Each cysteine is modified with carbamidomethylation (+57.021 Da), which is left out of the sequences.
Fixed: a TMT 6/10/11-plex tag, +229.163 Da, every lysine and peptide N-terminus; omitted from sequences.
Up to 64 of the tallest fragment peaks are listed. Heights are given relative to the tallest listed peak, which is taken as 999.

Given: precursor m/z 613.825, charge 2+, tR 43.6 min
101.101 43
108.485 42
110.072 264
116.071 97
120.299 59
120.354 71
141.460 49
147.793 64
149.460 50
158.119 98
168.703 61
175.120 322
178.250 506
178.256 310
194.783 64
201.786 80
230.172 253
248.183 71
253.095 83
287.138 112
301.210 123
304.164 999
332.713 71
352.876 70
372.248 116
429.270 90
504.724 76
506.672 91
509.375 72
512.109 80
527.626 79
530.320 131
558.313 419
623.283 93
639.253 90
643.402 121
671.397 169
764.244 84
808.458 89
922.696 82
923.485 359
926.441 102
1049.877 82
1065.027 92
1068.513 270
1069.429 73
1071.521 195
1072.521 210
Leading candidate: AAGELHDER
Certainty: 99%
Mods: only the fixed ones; Calculated monoisotopic mass: 1225.6254 Da; Intensity explained: 52%; Protein match: Peptidase U62 modulator of DNA gyrase (Dhaf_4088, B8FT81); Location: 390-398; Species: Desulfitobacterium hafniense; Observed mass: 1225.635 Da; Order not shown by the fragments: none
Peak assignments:
y1: 175.12
y2: 304.16
y8: 926.44
b1: 301.21
b2: 372.25
b3: 429.27
b4: 558.31
b5: 671.40
b6: 808.46
b7: 923.49
y2-17: 287.14
a4: 530.32
a5: 643.40
int. HD: 253.10
H immonium: 110.07
intact tag: 230.17

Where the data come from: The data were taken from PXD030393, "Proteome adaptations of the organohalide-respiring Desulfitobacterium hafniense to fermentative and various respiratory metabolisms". The sample comes from Desulfitobacterium hafniense DCB-2. Experimental condition: strain: DCB-2; material: cells; extract: OFF-Gel peptide fraction; fraction: 01. The proteins had been digested by trypsin. Peptides were fragmented with HCD and the spectra were recorded on Orbitrap Fusion Lumos.